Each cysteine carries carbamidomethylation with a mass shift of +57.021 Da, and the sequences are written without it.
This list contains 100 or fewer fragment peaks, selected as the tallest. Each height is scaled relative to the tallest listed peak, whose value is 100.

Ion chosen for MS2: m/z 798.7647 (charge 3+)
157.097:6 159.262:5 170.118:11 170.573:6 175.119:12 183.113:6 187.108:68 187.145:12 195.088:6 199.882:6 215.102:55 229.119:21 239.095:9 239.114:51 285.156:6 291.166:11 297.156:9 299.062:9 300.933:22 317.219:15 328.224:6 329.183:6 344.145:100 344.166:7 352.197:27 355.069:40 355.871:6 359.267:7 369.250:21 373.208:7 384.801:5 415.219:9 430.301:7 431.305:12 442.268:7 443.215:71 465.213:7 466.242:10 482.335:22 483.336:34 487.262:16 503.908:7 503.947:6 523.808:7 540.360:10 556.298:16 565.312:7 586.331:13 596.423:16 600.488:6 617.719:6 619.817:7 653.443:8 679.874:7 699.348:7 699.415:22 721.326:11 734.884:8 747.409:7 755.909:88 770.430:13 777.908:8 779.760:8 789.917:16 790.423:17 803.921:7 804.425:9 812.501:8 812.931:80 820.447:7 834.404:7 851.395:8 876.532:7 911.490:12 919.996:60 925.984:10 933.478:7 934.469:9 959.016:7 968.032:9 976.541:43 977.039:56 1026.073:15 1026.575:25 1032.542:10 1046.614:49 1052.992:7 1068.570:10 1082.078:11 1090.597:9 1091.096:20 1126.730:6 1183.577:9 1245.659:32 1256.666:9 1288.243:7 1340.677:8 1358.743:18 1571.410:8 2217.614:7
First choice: DVEVLK(hib)NPETHPHIIVGTPGR
P(correct): 90%
Bond coverage: 13 of 20; Order taken from the database: D1-V2, P8-H11, P12-H13, G17-P19
Labelled peaks: internal-VG (157.097); y1 (175.119); a2 (187.108); b2 (215.102); internal-VE (229.119); internal-TH (239.114); y6-NH3^2 (285.156); internal-LK(hib) (328.224); internal-K(hib)N (329.183); b3 (344.145); a4 (415.219); internal-LK(hib)N (442.268); b4 (443.215); internal-PETH (465.213); y5 (487.262); y10^2 (523.808); b5 (556.298); y6 (586.331); y7 (699.415); y14^2 (755.909); b6 (770.430); y15-H2O^2 (803.921); y15-NH3^2 (804.425); y8 (812.501); y15^2 (812.931); y16-NH3^2 (911.490); y16^2 (919.996); y17-NH3^2 (968.032); y17^2 (976.541); y17^2 iso1 (977.039); y18^2 (1026.073); y18^2 iso1 (1026.575); y10 (1046.614); b19^2 (1082.078); y19^2 (1090.597); y19^2 iso1 (1091.096)

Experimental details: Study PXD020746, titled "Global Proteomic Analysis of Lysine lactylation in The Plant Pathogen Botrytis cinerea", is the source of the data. Recorded for this sample: organism: Botrytis cinerea; strain: B05.10; material: mycelium; genotype: wild type; medium: YEPD; extract: anti-lactyllysine enriched tryptic peptides. Digestion of the proteins employed trypsin. Mass spectrometer: Q Exactive HF. Fragmentation method: HCD.